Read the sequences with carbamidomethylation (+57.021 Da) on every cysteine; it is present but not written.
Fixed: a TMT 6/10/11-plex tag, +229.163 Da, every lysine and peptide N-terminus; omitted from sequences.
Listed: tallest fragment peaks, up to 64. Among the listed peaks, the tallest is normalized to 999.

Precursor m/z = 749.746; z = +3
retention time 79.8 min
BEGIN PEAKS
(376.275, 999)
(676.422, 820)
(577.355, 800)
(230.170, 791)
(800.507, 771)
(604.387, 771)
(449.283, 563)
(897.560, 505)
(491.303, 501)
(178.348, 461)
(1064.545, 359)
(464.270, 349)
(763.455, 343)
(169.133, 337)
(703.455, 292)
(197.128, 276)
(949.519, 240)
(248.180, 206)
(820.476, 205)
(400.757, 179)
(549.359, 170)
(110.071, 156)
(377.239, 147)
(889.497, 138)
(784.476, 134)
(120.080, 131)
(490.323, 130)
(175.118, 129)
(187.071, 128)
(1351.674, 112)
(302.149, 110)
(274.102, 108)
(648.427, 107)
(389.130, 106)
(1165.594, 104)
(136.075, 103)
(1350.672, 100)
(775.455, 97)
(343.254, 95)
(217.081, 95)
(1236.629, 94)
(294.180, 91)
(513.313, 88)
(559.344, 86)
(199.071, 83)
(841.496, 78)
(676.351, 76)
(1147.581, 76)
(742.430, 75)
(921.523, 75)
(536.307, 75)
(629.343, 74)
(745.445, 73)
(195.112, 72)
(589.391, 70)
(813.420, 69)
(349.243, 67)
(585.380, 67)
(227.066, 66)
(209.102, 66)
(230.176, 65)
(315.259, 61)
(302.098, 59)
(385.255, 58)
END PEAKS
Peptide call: FSLVSGEDTANPPVIDK 99%
Mods: only the fixed ones; Elemental formula: C95[13C]8H165N21[15N]2O32; Matched intensity: 80%; Protein: Intermembrane lipid transfer protein VPS13C (Vps13c, Q8BX70)
Peaks accounted for:
m/z 376.275: y1
m/z 676.422: b4
m/z 577.355: b3
m/z 230.170: tag ion
m/z 800.507: y5
m/z 604.387: y3
m/z 449.283: y6^2+
m/z 897.560: y6
m/z 491.303: y2
m/z 1064.545: b8
m/z 464.270: b2
m/z 763.455: b5
m/z 169.133: PV-CO internal
m/z 703.455: y4
m/z 197.128: PV internal
m/z 949.519: b7
m/z 820.476: b6
m/z 400.757: y5^2+
m/z 549.359: a3
m/z 377.239: b1
m/z 120.080: immonium F
m/z 187.071: GE internal
m/z 1351.674: b11 iso1
m/z 274.102: SGE internal
m/z 648.427: a4
m/z 389.130: SGED internal
m/z 1165.594: b9
m/z 1350.672: b11
m/z 217.081: DT internal
m/z 1236.629: b10
m/z 294.180: y3-NH3^2+
m/z 559.344: b3-H2O
m/z 199.071: DT-H2O internal
m/z 1147.581: b9-H2O
m/z 921.523: a7
m/z 745.445: b5-H2O
m/z 195.112: PP internal
m/z 349.243: a1
m/z 302.098: GED internal

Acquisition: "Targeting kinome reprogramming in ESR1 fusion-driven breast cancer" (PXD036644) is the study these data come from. Organisms in this study: Homo sapiens and Mus musculus. Sample details: material: patient-derived xenograft tumor; clinical group: ER-positive breast cancer; fraction: 05. Peptides were generated by digestion with trypsin. Precursors were fragmented using HCD; instrument: LTQ Orbitrap.